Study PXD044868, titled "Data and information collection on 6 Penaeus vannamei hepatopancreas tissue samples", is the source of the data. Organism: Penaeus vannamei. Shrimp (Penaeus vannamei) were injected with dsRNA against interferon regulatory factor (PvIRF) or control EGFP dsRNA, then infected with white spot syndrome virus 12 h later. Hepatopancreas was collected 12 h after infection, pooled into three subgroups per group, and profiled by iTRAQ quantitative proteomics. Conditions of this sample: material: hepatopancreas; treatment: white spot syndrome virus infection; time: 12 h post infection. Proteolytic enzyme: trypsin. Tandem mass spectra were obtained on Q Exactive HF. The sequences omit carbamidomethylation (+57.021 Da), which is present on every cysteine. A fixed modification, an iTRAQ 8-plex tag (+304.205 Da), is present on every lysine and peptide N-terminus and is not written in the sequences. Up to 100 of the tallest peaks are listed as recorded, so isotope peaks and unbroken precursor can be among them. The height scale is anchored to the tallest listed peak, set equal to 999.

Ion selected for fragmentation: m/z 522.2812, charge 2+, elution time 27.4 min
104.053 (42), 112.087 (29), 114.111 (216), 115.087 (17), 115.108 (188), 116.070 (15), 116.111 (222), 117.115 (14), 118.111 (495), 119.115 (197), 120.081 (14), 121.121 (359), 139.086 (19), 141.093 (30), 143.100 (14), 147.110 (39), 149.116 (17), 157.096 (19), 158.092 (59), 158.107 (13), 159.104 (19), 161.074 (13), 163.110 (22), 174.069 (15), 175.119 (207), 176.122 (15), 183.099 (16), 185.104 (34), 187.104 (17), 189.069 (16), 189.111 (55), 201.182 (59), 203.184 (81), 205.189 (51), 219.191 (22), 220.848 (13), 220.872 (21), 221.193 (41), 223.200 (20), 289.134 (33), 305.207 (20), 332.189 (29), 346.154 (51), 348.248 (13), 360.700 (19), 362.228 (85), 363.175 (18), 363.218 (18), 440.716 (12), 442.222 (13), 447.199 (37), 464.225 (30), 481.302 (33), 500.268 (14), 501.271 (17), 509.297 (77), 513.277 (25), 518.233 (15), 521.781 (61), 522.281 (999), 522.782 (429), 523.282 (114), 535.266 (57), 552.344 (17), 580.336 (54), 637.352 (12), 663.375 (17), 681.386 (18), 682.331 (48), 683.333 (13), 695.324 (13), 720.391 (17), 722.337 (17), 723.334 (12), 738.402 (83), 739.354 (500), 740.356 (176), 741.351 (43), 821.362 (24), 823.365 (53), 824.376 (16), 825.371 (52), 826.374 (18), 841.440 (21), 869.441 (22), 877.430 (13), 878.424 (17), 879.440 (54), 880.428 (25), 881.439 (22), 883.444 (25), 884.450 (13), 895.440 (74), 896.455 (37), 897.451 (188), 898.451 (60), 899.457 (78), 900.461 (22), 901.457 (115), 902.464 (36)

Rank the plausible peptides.
GFATGMR 0.99

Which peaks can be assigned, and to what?
y1 +R (175.12), y3 +GM (363.18), y4 +T (464.23), y5 +A (535.27), y6 +F (682.33), b1 +G (362.23), b2 +F (509.30), b3 +A (580.34), b4 +T (681.39), b5 +G (738.40), b6 +M (869.44), y1-NH3 (158.09), y2-NH3 (289.13), y3-NH3 (346.15), y4-NH3 (447.20), y5-NH3 (518.23), b4-H2O (663.38), b5-H2O (720.39), a2 (481.30), a3 (552.34), precursor-H2O²⁺ (513.28), precursor²⁺ (522.28), imm. M (104.05), imm. R-NH3 (112.09), tag reporter (114.11), tag reporter (115.11), tag reporter (116.11), tag reporter (117.12), tag reporter (118.11), tag reporter (119.12), tag reporter (121.12), y1 13C (176.12), precursor²⁺ 13C (522.78), precursor²⁺ 13C2 (523.28), y6 13C (683.33)

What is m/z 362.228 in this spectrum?
The ion observed at m/z 362.228 is b1. It represents the first residue (G), charge 1+.

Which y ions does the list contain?
y1, y3, y4, y5 and y6.

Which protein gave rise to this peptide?
Vitelline membrane outer layer 1-like protein (C7M84_007385, A0A3R7M696), residues 52 to 58.

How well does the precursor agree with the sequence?
The theoretical m/z is 522.2841, which gives an error of -5.6 ppm.